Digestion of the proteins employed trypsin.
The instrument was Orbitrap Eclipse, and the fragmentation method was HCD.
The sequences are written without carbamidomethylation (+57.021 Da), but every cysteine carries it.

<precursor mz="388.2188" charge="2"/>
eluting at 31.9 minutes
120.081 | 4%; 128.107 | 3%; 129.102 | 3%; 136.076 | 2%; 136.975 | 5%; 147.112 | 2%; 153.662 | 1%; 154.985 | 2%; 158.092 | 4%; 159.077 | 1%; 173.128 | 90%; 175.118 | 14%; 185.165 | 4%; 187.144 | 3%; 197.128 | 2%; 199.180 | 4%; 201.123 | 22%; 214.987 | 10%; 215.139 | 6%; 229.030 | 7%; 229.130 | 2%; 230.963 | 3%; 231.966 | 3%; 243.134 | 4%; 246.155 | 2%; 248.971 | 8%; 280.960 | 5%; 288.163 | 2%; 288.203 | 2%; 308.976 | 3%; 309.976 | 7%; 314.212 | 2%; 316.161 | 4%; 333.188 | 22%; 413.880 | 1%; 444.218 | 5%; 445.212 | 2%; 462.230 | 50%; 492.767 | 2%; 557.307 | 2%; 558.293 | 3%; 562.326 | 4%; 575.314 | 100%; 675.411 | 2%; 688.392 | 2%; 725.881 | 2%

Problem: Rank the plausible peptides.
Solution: SLLESAR - confident, 99%

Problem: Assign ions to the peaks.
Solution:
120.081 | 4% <none>; 128.107 | 3% <none>; 129.102 | 3% <none>; 136.076 | 2% <none>; 136.975 | 5% <none>; 147.112 | 2% <none>; 153.662 | 1% <none>; 154.985 | 2% <none>; 158.092 | 4% <y1-NH3>; 159.077 | 1% <internal-SA>; 173.128 | 90% <a2>; 175.118 | 14% <y1>; 185.165 | 4% <none>; 187.144 | 3% <none>; 197.128 | 2% <none>; 199.180 | 4% <none>; 201.123 | 22% <b2>; 214.987 | 10% <none>; 215.139 | 6% <internal-LE-CO>; 229.030 | 7% <none>; 229.130 | 2% <y2-NH3>; 230.963 | 3% <none>; 231.966 | 3% <none>; 243.134 | 4% <internal-LE>; 246.155 | 2% <y2>; 248.971 | 8% <none>; 280.960 | 5% <none>; 288.163 | 2% <y5++>; 288.203 | 2% <none>; 308.976 | 3% <none>; 309.976 | 7% <none>; 314.212 | 2% <b3>; 316.161 | 4% <y3-NH3>; 333.188 | 22% <y3>; 413.880 | 1% <none>; 444.218 | 5% <y4-H2O>; 445.212 | 2% <none>; 462.230 | 50% <y4>; 492.767 | 2% <none>; 557.307 | 2% <y5-H2O>; 558.293 | 3% <y5-NH3>; 562.326 | 4% <none>; 575.314 | 100% <y5>; 675.411 | 2% <none>; 688.392 | 2% <y6>; 725.881 | 2% <none>

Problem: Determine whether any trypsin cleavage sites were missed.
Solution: None present.

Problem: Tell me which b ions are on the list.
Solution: b2 and b3.

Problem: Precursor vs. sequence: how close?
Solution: Calculated m/z: 388.2191; error: -0.7 ppm.

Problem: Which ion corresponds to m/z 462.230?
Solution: The identity of the m/z 462.230 peak is y4: the last 4 residues (ESAR), charge 1+.